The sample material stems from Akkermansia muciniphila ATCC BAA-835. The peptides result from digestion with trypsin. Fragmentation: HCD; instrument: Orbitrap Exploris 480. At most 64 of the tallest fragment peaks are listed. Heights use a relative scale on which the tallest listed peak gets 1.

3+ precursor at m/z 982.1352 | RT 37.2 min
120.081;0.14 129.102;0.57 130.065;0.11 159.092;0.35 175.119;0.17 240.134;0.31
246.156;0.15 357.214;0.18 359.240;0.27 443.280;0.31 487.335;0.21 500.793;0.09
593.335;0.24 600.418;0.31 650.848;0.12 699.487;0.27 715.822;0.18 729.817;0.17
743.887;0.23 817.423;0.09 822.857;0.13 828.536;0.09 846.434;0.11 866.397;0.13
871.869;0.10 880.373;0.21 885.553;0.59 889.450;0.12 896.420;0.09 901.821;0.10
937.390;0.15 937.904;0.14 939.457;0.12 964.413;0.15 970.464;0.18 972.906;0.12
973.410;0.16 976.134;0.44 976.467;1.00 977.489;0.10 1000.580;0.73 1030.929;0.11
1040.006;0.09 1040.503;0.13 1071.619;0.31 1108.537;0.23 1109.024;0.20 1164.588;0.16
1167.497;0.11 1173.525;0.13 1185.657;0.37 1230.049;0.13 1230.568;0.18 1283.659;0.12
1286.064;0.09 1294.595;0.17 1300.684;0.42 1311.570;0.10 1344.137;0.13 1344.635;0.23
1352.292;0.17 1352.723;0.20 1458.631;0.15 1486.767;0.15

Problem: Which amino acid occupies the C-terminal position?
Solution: Arginine (R)

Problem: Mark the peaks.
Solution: 976.467 [p-17^3], 1000.580 [y9], 885.553 [y8], 976.134 [p-18^3], 1300.684 [y12], 1185.657 [y11], 159.092 [immonium W], 1071.619 [y10], 443.280 [y8^2], 600.418 [y5], 240.134 [b2-18], 699.487 [y6], 359.240 [y3], 593.335 [y11^2], 1344.635 [y23^2 iso1], 743.887 [y13^2], 1108.537 [y19^2], 880.373 [b14^2], 487.335 [y4], 357.214 [b3], 175.119 [y1], 1294.595 [y22^2], 729.817 [b12^2], 973.410 [b16^2 iso1], 964.413 [b8-17], 246.156 [y2], 937.390 [b15^2], 1458.631 [b12], 1486.767 [y13], 120.081 [immonium F], 1040.503 [y18^2 iso1], 866.397 [b7], 1344.137 [y23^2], 822.857 [b13^2], 889.450 [y16^2], 650.848 [y12^2], 972.906 [b16^2], 1283.659 [y12-17], 1167.497 [b9], 1311.570 [b11], 871.869 [b14-17^2], 500.793 [y9^2], 828.536 [y7], 1040.006 [y18^2], 896.420 [y23^3], 817.423 [y14^2]

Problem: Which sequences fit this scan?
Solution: EKVENEHDWSGFWDNADGEVLKLAR
Posterior probability: 98%